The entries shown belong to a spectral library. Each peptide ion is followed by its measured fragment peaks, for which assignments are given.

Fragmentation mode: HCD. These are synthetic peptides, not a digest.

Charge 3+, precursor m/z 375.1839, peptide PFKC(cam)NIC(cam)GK
(110.071,65)
(116.017,60)
(120.081,224) <imm F>
(129.102,934) <y1-H2O>
(130.086,119) <y1-NH3>
(133.043,108) <imm C(cam)>
(136.076,215)
(147.044,100)
(147.077,63)
(147.113,165) <y1>
(170.060,50)
(175.119,129)
(204.134,178) <y2>
(217.133,143) <a2>
(233.164,77)
(244.166,88)
(272.172,57)
(274.187,109)
(276.170,115) <internal FK>
(301.641,124)
(303.177,122)
(315.639,75) <b5-NH3²⁺>
(347.137,74) <y3-NH3>
(355.867,243)
(358.183,88)
(364.165,724) <y3>
(366.697,322)
(368.569,107)
(368.868,91)
(369.201,96)
(369.507,89) <p-NH3³⁺>
(369.533,121)
(393.733,77)
(405.247,76)
(416.298,113)
(431.707,164)
(437.251,298)
(440.212,363) <y7²⁺>
(440.765,173)
(458.225,66)
(466.168,149)
(475.264,212)
(477.248,178) <y4>
(479.775,98)
(488.245,52)
(488.747,75)
(495.809,99)
(498.225,124)
(504.813,381)
(505.227,59)
(508.287,85)
(513.746,999) <y8²⁺>
(514.292,72)
(518.781,112)
(527.246,62)
(527.331,53)
(533.254,80) <b4>
(533.298,83)
(544.356,51)
(591.292,98) <y5>
(618.255,62)
(630.270,166) <b5-NH3>
(647.298,60) <b5>
(751.322,453) <y6>
Estimated probability: 99%

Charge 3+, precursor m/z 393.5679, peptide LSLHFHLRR
(110.071,16) <imm H>
(120.081,12) <imm F>
(128.107,62)
(129.102,34)
(130.086,12)
(147.113,26)
(156.102,37)
(173.128,72) <a2>
(175.119,53) <y1>
(201.123,54) <b2>
(251.150,12) <internal LH>
(289.168,59) <y6³⁺>
(291.185,14) <y4²⁺>
(296.197,11) <b3-H2O>
(307.685,18)
(316.690,36)
(326.863,80) <y7³⁺>
(338.182,13) <internal SLH>
(349.870,14)
(355.874,131) <y8³⁺>
(359.202,24)
(364.719,105) <y5²⁺>
(365.715,14)
(385.232,22)
(387.565,34) <p-H2O³⁺>
(424.735,26)
(433.249,267) <y6²⁺>
(474.749,26)
(481.278,18) <y7-NH3²⁺>
(489.791,382) <y7²⁺>
(503.330,55)
(524.302,49) <y8-H2O²⁺>
(524.796,82) <y8-NH3²⁺>
(532.263,59)
(533.307,999) <y8²⁺>
(538.299,71)
(600.383,12)
(601.299,14)
(614.362,16)
(632.373,143)
(641.362,14)
(672.334,13)
(711.404,11) <y5-NH3>
(891.495,11)
Estimated probability: 99%